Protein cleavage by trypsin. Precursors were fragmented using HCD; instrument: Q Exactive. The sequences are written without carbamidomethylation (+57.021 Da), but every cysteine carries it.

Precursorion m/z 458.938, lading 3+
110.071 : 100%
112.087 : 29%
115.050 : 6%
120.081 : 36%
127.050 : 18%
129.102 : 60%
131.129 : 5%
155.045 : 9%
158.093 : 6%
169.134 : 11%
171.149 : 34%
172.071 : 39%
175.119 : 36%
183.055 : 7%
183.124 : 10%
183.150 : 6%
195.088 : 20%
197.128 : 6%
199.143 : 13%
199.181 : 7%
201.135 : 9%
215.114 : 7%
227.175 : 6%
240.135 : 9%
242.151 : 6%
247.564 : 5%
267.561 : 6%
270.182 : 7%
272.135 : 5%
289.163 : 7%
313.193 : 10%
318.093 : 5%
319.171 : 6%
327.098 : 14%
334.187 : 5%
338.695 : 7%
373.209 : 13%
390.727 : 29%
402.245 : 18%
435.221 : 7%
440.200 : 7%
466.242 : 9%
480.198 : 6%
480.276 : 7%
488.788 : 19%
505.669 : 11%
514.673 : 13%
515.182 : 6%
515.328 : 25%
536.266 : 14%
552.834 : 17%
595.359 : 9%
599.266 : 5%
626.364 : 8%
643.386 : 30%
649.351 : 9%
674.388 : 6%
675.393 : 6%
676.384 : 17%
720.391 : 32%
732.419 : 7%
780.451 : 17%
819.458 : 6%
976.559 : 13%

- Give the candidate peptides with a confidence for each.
  GNVKPVHQLLNR (99%)

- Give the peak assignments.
  110.071 imm. H | 112.087 imm. R-NH3 | 155.045 b(2)-NH3 | 158.093 y(1)-NH3 | 169.134 int(PV-CO) | 172.071 b(2) | 175.119 y(1) | 197.128 int(PV) | 199.181 int(LL-CO) | 227.175 int(LL) | 240.135 b(5)-NH3++ | 242.151 int(QL) | 272.135 y(2)-NH3 | 289.163 y(2) | 334.187 int(PVH) | 390.727 y(6)++ | 402.245 y(3) | 480.276 y(8)-NH3++ | 488.788 y(8)++ | 515.328 y(4) | 552.834 y(9)++ | 595.359 b(6) | 626.364 y(5)-NH3 | 643.386 y(5) | 732.419 b(7) | 780.451 y(6) | 976.559 y(8)